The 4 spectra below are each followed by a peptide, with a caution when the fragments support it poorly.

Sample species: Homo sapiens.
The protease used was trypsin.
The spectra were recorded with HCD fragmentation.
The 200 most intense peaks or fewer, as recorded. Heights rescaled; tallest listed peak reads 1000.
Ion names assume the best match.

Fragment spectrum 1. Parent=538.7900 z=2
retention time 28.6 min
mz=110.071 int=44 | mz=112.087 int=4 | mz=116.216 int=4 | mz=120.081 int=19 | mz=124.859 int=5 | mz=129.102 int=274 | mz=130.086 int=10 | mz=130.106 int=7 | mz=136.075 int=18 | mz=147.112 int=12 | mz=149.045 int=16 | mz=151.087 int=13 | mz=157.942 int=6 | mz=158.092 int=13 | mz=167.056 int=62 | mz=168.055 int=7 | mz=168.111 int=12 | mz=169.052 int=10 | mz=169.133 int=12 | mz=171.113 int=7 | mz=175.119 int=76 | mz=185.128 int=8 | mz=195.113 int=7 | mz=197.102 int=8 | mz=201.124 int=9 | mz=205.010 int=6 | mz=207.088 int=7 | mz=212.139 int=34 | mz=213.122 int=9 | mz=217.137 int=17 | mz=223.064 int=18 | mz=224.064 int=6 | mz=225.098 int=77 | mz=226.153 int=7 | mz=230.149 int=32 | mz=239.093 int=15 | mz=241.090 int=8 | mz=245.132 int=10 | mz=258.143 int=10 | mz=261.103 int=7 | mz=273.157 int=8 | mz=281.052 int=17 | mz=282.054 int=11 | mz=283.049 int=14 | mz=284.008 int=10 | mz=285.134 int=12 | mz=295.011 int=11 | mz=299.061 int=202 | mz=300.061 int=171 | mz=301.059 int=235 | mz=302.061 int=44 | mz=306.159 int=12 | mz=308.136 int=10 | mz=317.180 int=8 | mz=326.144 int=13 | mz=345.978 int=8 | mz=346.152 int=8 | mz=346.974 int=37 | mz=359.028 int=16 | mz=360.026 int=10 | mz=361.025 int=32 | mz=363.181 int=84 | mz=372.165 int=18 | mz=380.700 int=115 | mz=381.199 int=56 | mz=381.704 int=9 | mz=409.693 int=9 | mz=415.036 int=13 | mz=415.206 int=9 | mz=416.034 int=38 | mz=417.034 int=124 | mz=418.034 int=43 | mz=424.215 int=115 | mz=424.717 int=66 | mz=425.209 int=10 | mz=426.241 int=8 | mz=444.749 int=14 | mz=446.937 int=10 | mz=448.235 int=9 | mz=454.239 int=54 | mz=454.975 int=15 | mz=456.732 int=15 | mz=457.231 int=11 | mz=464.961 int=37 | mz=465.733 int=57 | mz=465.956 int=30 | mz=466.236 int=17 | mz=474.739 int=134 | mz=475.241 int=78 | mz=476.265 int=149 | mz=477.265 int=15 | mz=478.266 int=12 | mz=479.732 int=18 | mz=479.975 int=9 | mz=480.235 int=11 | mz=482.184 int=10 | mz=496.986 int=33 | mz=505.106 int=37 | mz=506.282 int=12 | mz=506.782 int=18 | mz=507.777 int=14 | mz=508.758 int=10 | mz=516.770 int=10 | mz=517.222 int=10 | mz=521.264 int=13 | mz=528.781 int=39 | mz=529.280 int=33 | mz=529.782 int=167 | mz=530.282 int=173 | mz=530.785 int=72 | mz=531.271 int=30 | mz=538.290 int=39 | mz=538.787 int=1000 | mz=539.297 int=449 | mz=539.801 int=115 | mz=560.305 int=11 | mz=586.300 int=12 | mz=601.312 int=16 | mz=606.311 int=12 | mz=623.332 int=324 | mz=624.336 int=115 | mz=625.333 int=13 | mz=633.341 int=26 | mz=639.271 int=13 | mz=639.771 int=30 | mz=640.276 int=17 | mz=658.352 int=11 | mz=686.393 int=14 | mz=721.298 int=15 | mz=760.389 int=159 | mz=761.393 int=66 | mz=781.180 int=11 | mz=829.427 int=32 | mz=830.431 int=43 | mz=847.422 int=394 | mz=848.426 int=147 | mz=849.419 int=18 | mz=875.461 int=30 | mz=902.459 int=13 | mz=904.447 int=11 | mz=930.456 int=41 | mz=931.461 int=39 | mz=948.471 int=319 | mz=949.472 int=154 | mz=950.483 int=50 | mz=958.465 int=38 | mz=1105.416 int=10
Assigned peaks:
110.071: immonium H
112.087: immonium R-NH3
120.081: immonium F
158.092: y1-NH3+
171.113: internal-LG
175.119: y1+
197.102: internal-SH-CO
207.088: internal-SH-H2O
212.139: b2-H2O+
213.122: b2-NH3+
225.098: internal-SH
230.149: b2+
285.134: internal-HF
306.159: y2+
308.136: internal-TSH-H2O
317.180: b3+
326.144: internal-TSH
346.152: y3-NH3+
363.181: y3+
372.165: internal-SHF
380.700: y6++
381.199: y6++ isotope
381.704: y6++ 2nd isotope
415.206: y7-H2O++
424.215: y7++
424.717: y7++ isotope
454.239: b4+
465.733: y8-H2O++
466.236: y8-H2O++ isotope
474.739: y8++
475.241: y8++ isotope
476.265: y4+
477.265: y4+ isotope
529.782: prec-H2O++
530.282: prec-H2O++ isotope
530.785: prec-H2O++ 2nd isotope
538.787: prec++
601.312: b5+
606.311: y5-NH3+
623.332: y5+
624.336: y5+ isotope
760.389: y6+
761.393: y6+ isotope
847.422: y7+
848.426: y7+ isotope
902.459: b8+
930.456: y8-H2O+
931.461: y8-H2O+ isotope
948.471: y8+
949.472: y8+ isotope
950.483: y8+ 2nd isotope
Leading candidate: KTSHFLGMR [strong]
Formula: C47H77N15O12S
Mass error: +5.3 ppm
Protein: Cilia- and flagella-associated protein 119 (CFAP119, A1A4V9)
Location: 5-13
Measured neutral mass: 1075.565 Da

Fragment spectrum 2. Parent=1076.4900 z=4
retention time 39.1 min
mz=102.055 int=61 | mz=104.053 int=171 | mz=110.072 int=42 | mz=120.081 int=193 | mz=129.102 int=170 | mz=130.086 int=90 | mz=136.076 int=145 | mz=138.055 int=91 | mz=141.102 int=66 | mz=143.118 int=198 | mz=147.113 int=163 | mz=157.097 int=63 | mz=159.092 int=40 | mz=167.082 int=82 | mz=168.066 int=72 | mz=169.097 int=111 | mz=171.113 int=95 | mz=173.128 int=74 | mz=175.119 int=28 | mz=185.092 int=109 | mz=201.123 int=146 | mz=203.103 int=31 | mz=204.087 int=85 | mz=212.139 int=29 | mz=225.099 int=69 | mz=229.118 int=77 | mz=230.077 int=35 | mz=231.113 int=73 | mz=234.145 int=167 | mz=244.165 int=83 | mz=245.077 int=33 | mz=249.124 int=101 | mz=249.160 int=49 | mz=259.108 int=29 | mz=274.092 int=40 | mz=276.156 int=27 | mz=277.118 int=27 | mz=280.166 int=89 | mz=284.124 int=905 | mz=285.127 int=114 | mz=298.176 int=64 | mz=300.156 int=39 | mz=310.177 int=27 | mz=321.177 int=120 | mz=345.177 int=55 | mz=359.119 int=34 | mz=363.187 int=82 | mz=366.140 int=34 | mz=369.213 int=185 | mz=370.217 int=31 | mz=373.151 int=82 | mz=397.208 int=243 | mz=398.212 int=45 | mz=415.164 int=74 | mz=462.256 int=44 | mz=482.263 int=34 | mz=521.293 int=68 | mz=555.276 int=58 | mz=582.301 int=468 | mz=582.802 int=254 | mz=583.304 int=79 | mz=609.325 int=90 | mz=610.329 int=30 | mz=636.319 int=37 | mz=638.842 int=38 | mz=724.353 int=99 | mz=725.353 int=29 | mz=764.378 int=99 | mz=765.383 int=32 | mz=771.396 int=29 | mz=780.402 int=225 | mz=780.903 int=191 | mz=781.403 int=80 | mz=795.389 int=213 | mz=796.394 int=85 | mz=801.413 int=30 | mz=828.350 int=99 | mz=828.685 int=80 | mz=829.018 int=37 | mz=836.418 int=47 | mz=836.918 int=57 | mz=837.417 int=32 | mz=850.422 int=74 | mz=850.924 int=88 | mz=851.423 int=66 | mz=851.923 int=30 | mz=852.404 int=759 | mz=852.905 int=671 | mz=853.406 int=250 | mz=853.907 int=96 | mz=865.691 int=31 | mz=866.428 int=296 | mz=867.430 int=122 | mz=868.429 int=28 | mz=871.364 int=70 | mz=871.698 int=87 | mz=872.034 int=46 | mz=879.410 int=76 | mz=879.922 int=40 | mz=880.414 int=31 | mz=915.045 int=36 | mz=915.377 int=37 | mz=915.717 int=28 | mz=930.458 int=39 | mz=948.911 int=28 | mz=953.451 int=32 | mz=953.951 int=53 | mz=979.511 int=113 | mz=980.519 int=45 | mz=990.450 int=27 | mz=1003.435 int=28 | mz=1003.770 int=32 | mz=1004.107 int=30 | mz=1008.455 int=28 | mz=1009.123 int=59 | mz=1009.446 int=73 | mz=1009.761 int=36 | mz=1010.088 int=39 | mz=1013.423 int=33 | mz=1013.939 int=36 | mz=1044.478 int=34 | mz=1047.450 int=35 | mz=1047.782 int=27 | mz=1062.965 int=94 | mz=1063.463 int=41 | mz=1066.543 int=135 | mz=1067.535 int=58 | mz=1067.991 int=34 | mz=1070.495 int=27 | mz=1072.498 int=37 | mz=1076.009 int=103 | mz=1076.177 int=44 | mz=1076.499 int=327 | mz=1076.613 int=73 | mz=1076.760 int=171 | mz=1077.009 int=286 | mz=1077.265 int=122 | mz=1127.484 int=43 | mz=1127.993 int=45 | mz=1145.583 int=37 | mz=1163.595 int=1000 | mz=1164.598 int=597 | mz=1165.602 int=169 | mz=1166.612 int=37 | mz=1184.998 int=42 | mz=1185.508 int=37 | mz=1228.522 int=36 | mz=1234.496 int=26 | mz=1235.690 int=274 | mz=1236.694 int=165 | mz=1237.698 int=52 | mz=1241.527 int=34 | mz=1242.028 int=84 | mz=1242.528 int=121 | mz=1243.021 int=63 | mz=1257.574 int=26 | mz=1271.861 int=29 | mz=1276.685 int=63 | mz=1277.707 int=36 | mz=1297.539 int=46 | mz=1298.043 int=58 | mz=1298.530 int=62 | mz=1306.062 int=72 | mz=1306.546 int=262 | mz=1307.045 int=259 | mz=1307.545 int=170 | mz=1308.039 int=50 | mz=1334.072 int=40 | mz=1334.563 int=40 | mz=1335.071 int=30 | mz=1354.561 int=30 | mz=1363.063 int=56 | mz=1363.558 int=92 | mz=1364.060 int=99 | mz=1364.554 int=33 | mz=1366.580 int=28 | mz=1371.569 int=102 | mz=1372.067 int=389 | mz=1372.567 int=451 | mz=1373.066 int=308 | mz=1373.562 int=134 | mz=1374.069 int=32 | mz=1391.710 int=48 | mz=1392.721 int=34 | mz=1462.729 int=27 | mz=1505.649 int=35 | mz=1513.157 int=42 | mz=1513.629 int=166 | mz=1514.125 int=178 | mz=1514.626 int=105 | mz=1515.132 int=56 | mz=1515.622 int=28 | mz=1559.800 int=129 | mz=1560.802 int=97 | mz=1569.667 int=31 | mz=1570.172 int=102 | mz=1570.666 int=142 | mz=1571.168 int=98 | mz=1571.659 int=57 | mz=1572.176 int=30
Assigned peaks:
102.055: immonium E
104.053: immonium M
110.072: immonium H
120.081: immonium F
129.102: y1-H2O+
130.086: y1-NH3+
147.113: y1+
234.145: y2+
280.166: internal-LPS-H2O
284.124: internal-PAD
285.127: internal-PAD isotope
298.176: internal-LPS
300.156: internal-AEV
345.177: y3-H2O+
359.119: internal-END
363.187: y3+
369.213: internal-PSLA
370.217: internal-PSLA isotope
397.208: internal-PADL
398.212: internal-PADL isotope
415.164: internal-MPAD
462.256: y4+
555.276: internal-PSLAAD
582.301: y11++
582.802: y11++ isotope
583.304: y11++ 2nd isotope
609.325: y5+
610.329: y5+ isotope
638.842: y12++
724.353: y6+
725.353: y6+ isotope
771.396: y15-H2O++
780.402: y15++
780.903: y15++ isotope
781.403: y15++ 2nd isotope
795.389: y7+
796.394: y7+ isotope
836.918: y16-H2O++
837.417: y16-H2O++ isotope
866.428: y8+
867.430: y8+ isotope
868.429: y8+ 2nd isotope
979.511: y9+
980.519: y9+ isotope
1009.761: b25+++
1010.088: b25+++ isotope
1066.543: y10+
1076.499: prec++++
1145.583: y11-H2O+
1163.595: y11+
1164.598: y11+ isotope
1165.602: y11+ 2nd isotope
1166.612: y11+ 3rd isotope
1276.685: y12+
1391.710: y13+
1392.721: y13+ isotope
1559.800: y15+
1560.802: y15+ isotope
Leading candidate: [Acetyl]-EC[Carbamidomethyl]C[Carbamidomethyl]EKPLLEKSHC[Carbamidomethyl]IAEVENDEMPADLPSLAADFVESK [strong]
Formula: C182H288N46O66S4
Mass error: -3.9 ppm
Protein: Albumin (ALB, P02768)
Location: 301-337
Measured neutral mass: 4301.931 Da

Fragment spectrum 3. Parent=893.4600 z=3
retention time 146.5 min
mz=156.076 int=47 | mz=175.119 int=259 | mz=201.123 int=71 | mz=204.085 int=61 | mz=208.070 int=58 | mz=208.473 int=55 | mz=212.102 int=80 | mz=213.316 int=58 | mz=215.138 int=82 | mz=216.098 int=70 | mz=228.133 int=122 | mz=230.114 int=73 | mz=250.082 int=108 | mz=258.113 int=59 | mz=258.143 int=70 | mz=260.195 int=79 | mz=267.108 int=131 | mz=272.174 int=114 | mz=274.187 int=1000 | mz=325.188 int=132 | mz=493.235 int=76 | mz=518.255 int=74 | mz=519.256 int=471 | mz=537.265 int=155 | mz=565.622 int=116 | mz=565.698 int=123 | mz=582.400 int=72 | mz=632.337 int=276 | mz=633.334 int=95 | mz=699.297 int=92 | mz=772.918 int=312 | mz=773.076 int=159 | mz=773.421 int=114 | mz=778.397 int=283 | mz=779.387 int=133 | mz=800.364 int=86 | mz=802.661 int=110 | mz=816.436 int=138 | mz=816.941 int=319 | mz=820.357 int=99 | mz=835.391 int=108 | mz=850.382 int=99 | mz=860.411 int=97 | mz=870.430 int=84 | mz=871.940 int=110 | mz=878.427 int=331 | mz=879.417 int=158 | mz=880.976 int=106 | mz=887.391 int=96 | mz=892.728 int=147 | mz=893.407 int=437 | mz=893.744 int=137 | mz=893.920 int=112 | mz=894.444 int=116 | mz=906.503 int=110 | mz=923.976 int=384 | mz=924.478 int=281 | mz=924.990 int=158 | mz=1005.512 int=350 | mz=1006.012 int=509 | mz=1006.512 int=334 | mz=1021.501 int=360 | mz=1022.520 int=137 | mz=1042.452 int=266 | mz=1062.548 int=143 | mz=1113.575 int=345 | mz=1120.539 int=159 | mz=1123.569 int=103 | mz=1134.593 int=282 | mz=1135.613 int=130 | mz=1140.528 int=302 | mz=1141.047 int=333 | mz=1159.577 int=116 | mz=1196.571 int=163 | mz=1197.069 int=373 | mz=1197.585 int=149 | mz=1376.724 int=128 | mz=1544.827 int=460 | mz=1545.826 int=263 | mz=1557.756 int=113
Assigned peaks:
175.119: y1+
274.187: y2+
325.188: internal-PVQ
518.255: y4+
519.256: y4+ isotope
537.265: b5-H2O+
632.337: y10++
772.918: y13++
773.421: y13++ isotope
778.397: y6+
816.436: y14++
816.941: y14++ isotope
871.940: y15-NH3++
906.503: y7+
923.976: y16++
924.478: y16++ isotope
1005.512: y17++
1006.012: y17++ isotope
1006.512: y17++ 2nd isotope
1134.593: y9+
1376.724: y11+
1544.827: y13+
1545.826: y13+ isotope
Leading candidate: EPVQTLYSQSPALELDKFLEDVR with an M+1 precursor [moderate]; else EPVQTLYSQ[Deamidated]SPALELDKFLEDVR [very weak]
Protein: Nuclear receptor-binding protein (NRBP1, Q9UHY1)
Location: 376-398
Measured neutral mass: 2677.358 Da (M+1 peak)

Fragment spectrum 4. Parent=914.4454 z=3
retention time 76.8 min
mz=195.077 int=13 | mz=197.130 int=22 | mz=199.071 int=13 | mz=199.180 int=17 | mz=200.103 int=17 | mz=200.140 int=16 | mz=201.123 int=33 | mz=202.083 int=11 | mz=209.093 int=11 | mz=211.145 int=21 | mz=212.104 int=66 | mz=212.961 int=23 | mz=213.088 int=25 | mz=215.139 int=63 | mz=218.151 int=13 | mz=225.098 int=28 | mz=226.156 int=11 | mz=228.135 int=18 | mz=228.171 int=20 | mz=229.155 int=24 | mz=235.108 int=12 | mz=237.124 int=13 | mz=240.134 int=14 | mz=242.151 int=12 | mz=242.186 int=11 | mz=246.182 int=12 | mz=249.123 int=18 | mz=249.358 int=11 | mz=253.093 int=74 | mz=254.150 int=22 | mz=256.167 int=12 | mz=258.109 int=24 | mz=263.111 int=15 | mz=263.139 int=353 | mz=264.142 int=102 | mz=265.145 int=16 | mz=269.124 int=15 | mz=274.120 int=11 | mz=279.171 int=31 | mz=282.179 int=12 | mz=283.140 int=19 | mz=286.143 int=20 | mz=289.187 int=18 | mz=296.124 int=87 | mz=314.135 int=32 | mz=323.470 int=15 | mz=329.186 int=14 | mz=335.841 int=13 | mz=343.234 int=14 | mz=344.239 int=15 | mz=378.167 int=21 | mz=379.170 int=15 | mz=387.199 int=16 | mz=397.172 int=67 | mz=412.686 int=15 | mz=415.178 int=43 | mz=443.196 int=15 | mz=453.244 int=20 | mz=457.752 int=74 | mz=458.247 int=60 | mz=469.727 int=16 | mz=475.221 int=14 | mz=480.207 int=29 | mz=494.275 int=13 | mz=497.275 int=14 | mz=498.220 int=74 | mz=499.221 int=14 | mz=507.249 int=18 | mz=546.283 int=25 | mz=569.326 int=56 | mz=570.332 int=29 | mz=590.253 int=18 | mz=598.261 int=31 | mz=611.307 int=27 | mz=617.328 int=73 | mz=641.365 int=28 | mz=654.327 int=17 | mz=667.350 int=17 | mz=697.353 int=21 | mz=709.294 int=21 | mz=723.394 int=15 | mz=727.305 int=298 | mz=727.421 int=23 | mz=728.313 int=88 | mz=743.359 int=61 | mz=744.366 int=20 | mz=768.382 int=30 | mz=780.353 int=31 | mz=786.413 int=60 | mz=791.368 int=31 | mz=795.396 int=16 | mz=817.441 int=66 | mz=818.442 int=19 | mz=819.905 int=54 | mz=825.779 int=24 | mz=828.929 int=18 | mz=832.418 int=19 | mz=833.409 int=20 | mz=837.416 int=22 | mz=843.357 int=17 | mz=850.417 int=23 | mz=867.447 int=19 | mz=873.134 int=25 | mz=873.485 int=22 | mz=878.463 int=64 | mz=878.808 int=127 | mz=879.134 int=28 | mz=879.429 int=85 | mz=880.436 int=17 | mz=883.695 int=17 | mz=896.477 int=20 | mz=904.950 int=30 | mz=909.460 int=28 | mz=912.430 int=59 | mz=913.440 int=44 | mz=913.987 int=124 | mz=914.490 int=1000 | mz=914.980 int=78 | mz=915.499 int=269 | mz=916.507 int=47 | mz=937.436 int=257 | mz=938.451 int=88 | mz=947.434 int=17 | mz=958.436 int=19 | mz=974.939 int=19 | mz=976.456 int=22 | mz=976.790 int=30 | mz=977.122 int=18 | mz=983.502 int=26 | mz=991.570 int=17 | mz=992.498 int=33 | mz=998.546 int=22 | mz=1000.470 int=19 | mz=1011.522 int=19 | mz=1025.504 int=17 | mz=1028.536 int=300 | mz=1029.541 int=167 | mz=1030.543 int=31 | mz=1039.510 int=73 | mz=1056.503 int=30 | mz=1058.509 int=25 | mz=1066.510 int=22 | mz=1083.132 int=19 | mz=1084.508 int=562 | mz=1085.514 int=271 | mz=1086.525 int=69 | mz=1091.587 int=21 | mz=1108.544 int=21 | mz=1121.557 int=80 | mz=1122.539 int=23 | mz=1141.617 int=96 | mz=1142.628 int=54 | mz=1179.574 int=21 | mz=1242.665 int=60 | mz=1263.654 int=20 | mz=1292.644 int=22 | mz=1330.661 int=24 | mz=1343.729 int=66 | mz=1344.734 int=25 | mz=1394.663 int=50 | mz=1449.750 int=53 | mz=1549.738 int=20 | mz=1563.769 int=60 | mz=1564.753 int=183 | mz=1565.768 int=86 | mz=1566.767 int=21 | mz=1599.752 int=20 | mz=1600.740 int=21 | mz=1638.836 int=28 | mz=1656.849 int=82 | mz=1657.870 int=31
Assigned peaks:
197.130: internal-TL-H2O
200.103: internal-AQ
200.140: y2-H2O+
201.123: y2-NH3+
211.145: internal-PL
212.104: internal-NP
213.088: internal-DP
215.139: internal-TL
218.151: y2+
225.098: a2+
228.135: internal-LN
249.123: internal-TF
253.093: b2+
258.109: internal-QE
289.187: y3+
296.124: internal-DPT-H2O
314.135: internal-DPT
378.167: internal-TFE
412.686: b7++
457.752: y9++
475.221: internal-PTFE
497.275: internal-PSLAQ
546.283: y5+
598.261: b5+
617.328: y6+
709.294: b6-H2O+
727.305: b6+
728.313: b6+ isotope
791.368: b14-H2O++
817.441: y8+
818.442: y8+ isotope
819.905: y16-H2O++
828.929: y16++
896.477: y9-H2O+
937.436: b8+
1011.522: y10-NH3+
1028.536: y10+
1029.541: y10+ isotope
1030.543: y10+ 2nd isotope
1066.510: b9-H2O+
1084.508: b9+
1085.514: b9+ isotope
1086.525: b9+ 2nd isotope
1141.617: y11+
1142.628: y11+ isotope
1242.665: y12+
1343.729: y13+
1344.734: y13+ isotope
1599.752: b14+
1638.836: y16-H2O+
1656.849: y16+
Leading candidate: HDPTFEPLFPSETTLNPSLAQEAAK with an M+1 precursor [strong]
Formula: C123H186N30O41
Protein: Sushi domain-containing protein 2 (SUSD2, Q9UGT4)
Location: 657-681
Measured neutral mass: 2740.314 Da (M+1 peak)